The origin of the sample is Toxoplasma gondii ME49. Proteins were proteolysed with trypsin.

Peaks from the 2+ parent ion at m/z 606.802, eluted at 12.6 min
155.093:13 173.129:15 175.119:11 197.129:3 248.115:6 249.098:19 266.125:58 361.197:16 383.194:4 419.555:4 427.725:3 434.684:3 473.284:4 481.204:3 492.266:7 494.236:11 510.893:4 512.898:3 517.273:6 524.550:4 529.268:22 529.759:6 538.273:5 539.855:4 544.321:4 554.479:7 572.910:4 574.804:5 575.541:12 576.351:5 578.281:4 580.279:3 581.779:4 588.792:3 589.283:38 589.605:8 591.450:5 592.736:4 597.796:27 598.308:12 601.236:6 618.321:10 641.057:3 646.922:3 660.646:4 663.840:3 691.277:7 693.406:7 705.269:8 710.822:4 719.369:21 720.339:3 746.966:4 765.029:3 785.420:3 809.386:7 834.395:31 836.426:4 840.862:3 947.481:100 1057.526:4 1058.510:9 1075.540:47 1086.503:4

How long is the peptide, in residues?
A total of 11 residues.

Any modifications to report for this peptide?
No modification to report.

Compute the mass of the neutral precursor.
The expression (m/z − 1.00728) × 2 evaluates to 1211.589 Da.

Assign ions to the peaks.
y1 +R = 175.119, y5 = 517.273, y6 +T = 618.321, y7 +T = 719.369, y8 +D = 834.395, y9 +L = 947.481, y10 +Q = 1075.540, y10(2+) = 538.273, b2 +HQ = 266.125, b4 +LD = 494.236, y10-H2O = 1057.526, y10-NH3 = 1058.510, y10-H2O(2+) = 529.268, y10-NH3(2+) = 529.759, b2-H2O = 248.115, b2-NH3 = 249.098, b3-H2O = 361.197, precursor-H2O(2+) = 597.796

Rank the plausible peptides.
HQLDTTGVGER
Chance of being right: 0.99

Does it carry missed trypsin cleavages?
No.